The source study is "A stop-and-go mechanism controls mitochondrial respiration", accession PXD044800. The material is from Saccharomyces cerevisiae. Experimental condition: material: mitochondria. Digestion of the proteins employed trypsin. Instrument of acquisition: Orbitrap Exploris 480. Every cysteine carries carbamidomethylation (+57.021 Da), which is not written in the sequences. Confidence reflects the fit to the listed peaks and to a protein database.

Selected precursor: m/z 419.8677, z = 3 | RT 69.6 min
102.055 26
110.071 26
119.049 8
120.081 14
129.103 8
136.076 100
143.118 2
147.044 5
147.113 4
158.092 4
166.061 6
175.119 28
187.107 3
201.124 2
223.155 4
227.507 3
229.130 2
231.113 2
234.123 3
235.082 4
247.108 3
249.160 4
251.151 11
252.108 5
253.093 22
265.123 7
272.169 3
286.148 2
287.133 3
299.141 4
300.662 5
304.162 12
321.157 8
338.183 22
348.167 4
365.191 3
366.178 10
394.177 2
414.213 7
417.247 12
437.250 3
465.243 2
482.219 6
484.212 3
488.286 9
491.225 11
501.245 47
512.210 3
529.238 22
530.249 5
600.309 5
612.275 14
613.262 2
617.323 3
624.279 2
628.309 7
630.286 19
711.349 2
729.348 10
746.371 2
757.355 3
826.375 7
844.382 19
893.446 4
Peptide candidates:
1. YLHDVEYYR, very strong
Mods: none; Formula: C59H80N14O17; Precursor mass error: -1.0 ppm; Intensity explained: 74%; Bond coverage: 7 of 8; Observed mass: 1256.581 Da
Fragment matches: 175.119 [y1]; 338.183 [y2]; 501.245 [y3]; 630.286 [y4]; 729.348 [y5]; 844.382 [y6]; 491.225 [y7++]; 414.213 [b3]; 529.238 [b4]; 265.123 [b4++]; 628.309 [b5]; 757.355 [b6]; 158.092 [y1-NH3]; 321.157 [y2-NH3]; 612.275 [y4-H2O]; 613.262 [y4-NH3]; 711.349 [y5-H2O]; 826.375 [y6-H2O]; 482.219 [y7-H2O++]; 249.160 [a2]; 600.309 [a5]; 223.155 [int(LH-CO)]; 251.151 [int(LH)]; 253.093 [int(HD)]; 366.178 [int(LHD)]; 465.243 [int(LHDV)]; 102.055 [immonium E]; 110.071 [immonium H]; 136.076 [immonium Y]